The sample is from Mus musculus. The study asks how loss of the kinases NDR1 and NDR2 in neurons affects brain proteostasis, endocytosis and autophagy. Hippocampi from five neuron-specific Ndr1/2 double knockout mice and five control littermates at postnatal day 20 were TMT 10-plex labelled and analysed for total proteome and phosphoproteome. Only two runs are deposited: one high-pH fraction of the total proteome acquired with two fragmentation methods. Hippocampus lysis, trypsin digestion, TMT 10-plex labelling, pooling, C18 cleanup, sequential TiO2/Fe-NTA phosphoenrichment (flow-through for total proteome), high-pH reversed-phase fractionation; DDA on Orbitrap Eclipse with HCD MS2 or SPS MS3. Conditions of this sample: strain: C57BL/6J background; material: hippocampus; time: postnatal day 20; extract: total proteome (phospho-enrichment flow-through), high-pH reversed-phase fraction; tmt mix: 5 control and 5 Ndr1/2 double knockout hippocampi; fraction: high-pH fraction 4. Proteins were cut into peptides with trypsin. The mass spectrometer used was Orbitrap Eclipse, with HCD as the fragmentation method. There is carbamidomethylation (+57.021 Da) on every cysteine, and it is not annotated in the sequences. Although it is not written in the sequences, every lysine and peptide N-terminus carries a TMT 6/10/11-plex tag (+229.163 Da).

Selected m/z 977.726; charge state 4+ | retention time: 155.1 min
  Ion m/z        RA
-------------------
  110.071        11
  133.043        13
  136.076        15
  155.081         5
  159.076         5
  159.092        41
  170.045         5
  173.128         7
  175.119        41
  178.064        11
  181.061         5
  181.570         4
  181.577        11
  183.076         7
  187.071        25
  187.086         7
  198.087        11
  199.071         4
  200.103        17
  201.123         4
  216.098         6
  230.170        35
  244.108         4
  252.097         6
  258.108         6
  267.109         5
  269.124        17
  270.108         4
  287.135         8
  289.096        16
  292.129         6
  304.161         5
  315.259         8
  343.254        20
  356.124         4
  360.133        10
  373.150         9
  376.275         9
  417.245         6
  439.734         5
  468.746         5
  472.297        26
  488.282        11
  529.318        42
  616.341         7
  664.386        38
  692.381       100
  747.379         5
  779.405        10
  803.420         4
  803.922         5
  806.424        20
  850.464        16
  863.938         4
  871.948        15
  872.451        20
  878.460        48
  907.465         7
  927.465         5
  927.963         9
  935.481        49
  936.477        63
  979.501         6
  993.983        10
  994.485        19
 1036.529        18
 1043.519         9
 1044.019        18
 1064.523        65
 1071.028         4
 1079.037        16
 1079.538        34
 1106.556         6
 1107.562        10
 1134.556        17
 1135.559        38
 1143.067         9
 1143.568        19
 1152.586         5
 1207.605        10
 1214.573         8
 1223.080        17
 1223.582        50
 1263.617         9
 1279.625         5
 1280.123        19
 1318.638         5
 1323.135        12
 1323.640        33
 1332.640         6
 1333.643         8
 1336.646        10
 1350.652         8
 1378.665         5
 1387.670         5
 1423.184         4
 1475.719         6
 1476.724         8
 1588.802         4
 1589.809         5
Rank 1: LEGYWGEAQSLCQAVDEHLRETQAQYQALER, probability 0.99
Monoisotopic mass: 3906.8798 Da
Explained intensity: 84%
Bond coverage: 28 of 30
Protein: Neurabin-2 (Ppp1r9b, Q6R891)
Species: Mus musculus
Precursor neutral mass: 3906.875 Da
Assignments: 175.119 (y1), 304.161 (y2), 417.245 (y3), 488.282 (y4), 616.341 (y5), 779.405 (y6), 907.465 (y7), 1106.556 (y9), 1207.605 (y10), 1336.646 (y11), 803.420 (y13++), 871.948 (y14++), 936.477 (y15++), 993.983 (y16++), 1043.519 (y17++), 1079.037 (y18++), 1143.067 (y19++), 1223.080 (y20++), 1279.625 (y21++), 1323.135 (y22++), 343.254 (b1), 472.297 (b2), 529.318 (b3), 692.381 (b4), 878.460 (b5), 935.481 (b6), 1064.523 (b7), 1135.559 (b8), 1263.617 (b9), 1350.652 (b10), 287.135 (y2-NH3), 1318.638 (y11-H2O), 1475.719 (y12-NH3), 1588.802 (y13-NH3), 927.465 (y15-H2O++), 927.963 (y15-NH3++), 1134.556 (y19-NH3++), 1214.573 (y20-NH3++), 1378.665 (y23-NH3++), 1332.640 (b10-H2O), 315.259 (a1), 664.386 (a4), 850.464 (a5), 1036.529 (a7), 1107.562 (a8), 159.076 (int EG-CO), 173.128 (int SL-CO), 187.071 (int EG), 198.087 (int QS-H2O), 200.103 (int AQ), 201.123 (int SL), 216.098 (int QS), 244.108 (int WG), 258.108 (int GEA), 267.109 (int EH), 289.096 (int CQ), 292.129 (int QY), 360.133 (int CQA), 373.150 (int WGE), 110.071 (imm. H), 133.043 (imm. C(cam)), 136.076 (imm. Y), 159.092 (imm. W), 230.170 (whole tag), 803.922 (y13++ isotope), 872.451 (y14++ isotope), 994.485 (y16++ isotope), 1044.019 (y17++ isotope), 1079.538 (y18++ isotope), 1143.568 (y19++ isotope), 1323.640 (y22++ isotope), 1333.643 (b10-H2O isotope), 1476.724 (y12-NH3 isotope), 1589.809 (y13-NH3 isotope)